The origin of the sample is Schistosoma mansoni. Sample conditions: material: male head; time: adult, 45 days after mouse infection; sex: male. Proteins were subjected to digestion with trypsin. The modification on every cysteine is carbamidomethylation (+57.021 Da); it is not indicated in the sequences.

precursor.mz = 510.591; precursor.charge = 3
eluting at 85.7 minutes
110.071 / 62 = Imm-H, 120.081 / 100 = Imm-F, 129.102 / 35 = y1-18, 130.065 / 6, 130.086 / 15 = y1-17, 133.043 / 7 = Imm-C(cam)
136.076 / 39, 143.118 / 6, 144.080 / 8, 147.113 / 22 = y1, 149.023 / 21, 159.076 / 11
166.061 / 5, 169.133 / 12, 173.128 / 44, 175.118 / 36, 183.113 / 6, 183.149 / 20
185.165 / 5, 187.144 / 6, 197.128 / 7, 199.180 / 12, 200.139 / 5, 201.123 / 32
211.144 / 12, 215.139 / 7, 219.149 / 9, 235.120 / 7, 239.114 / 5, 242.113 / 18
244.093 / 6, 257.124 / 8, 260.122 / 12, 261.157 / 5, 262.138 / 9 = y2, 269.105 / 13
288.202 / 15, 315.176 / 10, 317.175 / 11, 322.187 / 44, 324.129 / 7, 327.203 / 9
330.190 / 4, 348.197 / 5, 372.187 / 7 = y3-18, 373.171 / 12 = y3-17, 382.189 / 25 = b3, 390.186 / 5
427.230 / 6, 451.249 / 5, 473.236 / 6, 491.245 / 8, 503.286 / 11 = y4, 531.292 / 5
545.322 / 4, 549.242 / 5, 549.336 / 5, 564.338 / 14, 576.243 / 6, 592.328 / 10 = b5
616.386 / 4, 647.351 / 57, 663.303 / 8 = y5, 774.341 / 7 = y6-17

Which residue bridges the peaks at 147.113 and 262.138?
With a residue mass of 115.027, aspartate (D) matches the gap of 115.025.

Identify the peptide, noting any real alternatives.
IMHPLFQCLQDK (99%)

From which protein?
DH domain-containing protein (A0A3Q0KQR6), residues 903 to 914; the same sequence is also encoded elsewhere (other genes: 5).